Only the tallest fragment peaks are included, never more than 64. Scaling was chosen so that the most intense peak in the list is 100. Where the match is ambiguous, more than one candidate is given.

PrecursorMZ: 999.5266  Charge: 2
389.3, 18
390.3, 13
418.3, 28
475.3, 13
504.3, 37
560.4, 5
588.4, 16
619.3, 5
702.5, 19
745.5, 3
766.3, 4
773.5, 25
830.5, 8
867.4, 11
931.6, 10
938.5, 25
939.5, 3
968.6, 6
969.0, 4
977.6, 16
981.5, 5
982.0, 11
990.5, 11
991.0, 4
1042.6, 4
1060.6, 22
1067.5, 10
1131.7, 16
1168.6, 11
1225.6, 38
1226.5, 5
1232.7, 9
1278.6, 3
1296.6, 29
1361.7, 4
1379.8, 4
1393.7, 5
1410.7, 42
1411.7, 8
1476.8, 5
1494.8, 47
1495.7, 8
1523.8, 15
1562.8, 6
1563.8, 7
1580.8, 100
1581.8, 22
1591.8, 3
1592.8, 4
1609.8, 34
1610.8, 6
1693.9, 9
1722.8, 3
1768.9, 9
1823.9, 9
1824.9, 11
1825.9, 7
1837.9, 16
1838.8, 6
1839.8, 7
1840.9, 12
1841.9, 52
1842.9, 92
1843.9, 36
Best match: (+304.21)-IGLNAGTEATFDDITR, 99%
Modifications: a TMTpro tag on the N-terminus
Elemental formula: C80[13C]7H141N21[15N]2O30
Calculated monoisotopic mass: 1997.0390 Da
Intensity explained: 71%
Backbone bonds with an ion: 15 of 15
From protein: Radical SAM domain protein (KY5_6968c, A0A291QKE9)
Measured neutral mass: 1997.039 Da
Stretches of unproven order: none
Peaks accounted for:
y3	389.3
y4	504.3
y5	619.3
y6	766.3
y7	867.4
y8	938.5
y9	1067.5
y10	1168.6
y11	1225.6
y12	1296.6
y13	1410.7
y14	1523.8
y15	1580.8
b1	418.3
b2	475.3
b3	588.4
b4	702.5
b5	773.5
b6	830.5
b7	931.6
b8	1060.6
b9	1131.7
b10	1232.7
b11	1379.8
b12	1494.8
b13	1609.8
b14	1722.8
b15	1823.9
y12-H2O	1278.6
y13-NH3	1393.7
y15-H2O	1562.8
y15-NH3	1563.8
b8-H2O	1042.6
b11-H2O	1361.7
b12-H2O	1476.8
b13-H2O	1591.8
b13-NH3	1592.8
a3	560.4
a5	745.5
precursor-H2O++	990.5
y8 13C	939.5
y11 13C	1226.5
y13 13C	1411.7
b12 13C	1495.7
y15 13C	1581.8
b13 13C	1610.8
b15 13C	1824.9

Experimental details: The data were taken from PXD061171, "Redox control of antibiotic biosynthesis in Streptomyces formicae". The sample was sourced from Streptomyces formicae. Sample conditions: material: whole-cell biomass; medium: SFM agar; time: 5 days growth. Digest: trypsin. Fragmentation by CID; spectra measured on Orbitrap Eclipse. Expect fragment mass errors of up to 0.5 m/z.